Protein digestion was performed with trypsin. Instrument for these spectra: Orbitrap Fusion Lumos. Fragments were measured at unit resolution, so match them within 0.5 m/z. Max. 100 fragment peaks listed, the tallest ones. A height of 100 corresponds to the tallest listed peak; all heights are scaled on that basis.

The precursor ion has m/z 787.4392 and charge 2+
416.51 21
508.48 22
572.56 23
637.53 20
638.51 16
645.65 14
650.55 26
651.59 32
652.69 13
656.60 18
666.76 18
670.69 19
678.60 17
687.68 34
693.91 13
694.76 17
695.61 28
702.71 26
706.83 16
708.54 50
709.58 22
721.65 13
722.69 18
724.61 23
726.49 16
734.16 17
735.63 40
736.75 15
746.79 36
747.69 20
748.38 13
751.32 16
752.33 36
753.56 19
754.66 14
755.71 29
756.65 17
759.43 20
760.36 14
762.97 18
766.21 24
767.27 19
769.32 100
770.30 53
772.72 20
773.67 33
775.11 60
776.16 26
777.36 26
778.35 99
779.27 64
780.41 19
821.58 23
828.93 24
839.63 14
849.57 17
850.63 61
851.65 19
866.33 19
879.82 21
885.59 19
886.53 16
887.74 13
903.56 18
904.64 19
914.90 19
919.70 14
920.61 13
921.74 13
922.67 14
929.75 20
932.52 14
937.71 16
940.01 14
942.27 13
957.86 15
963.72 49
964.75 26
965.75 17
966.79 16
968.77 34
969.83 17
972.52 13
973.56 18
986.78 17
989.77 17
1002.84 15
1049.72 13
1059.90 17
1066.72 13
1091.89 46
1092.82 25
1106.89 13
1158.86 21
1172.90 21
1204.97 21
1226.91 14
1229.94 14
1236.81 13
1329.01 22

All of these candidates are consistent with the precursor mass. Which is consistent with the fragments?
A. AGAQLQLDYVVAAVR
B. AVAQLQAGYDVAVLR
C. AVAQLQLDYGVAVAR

The peptide is AVAQLQLDYGVAVAR (C). Series b and y, matched ions: 7 for A, 6 for B and 17 for C.

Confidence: 0.99
Peak assignments:
416.51 y4
572.56 y6
702.71 y13++
724.61 b7
735.63 y7
736.75 y7 iso1
752.33 y14++
778.35 parent-H2O++
821.58 b8-H2O
839.63 b8
850.63 y8
851.65 y8 iso1
963.72 y9
964.75 y9 iso1
1091.89 y10
1092.82 y10 iso1
1158.86 b11
1204.97 y11
1229.94 b12
1329.01 b13